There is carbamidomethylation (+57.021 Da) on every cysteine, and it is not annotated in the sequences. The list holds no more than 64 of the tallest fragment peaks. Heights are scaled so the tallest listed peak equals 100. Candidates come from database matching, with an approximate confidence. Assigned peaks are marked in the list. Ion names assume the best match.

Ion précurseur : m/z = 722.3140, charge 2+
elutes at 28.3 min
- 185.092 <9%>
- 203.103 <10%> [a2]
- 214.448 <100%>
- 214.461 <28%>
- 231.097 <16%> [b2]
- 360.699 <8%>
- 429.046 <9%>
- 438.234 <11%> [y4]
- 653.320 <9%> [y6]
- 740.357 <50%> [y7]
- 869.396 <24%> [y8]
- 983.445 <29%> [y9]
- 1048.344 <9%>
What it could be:
#1 ETTENESTNAGYK | 99%
Modified residues: none | Precursor mass error: -1.9 ppm | Share of listed intensity explained: 48% | Bonds covered: 6 of 12

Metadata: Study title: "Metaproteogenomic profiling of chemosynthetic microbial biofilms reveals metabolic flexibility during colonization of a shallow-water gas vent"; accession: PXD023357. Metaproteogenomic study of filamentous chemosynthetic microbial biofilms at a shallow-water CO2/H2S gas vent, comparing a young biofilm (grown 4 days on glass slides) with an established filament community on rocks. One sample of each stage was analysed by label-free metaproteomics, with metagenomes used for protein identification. Protease used: trypsin.